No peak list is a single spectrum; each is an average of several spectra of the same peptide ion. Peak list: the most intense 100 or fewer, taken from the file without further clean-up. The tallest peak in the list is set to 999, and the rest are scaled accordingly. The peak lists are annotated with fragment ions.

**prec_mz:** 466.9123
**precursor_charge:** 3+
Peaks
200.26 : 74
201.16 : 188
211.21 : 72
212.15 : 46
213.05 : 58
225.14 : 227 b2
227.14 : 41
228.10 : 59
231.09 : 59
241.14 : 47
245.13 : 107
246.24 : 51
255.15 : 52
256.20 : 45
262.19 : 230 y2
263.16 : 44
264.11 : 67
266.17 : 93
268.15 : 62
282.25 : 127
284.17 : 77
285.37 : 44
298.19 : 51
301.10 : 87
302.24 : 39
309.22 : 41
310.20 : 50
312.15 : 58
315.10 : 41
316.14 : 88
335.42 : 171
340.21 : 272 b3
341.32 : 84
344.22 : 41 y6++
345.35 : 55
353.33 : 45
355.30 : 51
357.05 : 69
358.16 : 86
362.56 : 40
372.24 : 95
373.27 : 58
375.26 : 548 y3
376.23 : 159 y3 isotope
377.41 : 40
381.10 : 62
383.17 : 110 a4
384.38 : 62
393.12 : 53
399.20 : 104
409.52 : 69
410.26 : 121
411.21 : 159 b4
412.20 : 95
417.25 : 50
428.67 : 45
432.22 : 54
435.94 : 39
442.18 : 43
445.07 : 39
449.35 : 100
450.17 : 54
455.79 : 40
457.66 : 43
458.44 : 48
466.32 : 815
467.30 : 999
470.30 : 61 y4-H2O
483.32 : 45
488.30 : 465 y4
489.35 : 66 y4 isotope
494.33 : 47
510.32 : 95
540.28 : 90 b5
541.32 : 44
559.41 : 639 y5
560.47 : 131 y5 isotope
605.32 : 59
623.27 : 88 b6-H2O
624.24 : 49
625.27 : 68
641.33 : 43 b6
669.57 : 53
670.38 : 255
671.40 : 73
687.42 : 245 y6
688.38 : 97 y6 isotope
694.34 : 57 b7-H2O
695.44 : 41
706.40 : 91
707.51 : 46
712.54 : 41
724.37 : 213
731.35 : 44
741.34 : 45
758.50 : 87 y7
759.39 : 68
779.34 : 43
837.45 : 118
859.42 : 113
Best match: E(pyro)LDAETAQAIISR 0.99
Elemental formula: C59H99N17O22; Backbone bonds with an ion: 10 of 12; Protein: Bifunctional purine biosynthesis protein PurH (purH, P15639); Location: 325-337; Species: Escherichia coli

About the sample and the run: Species sampled: Escherichia coli. Note that fragmentation was by HCD. Fragment masses are of low resolution, good to about 0.5 m/z.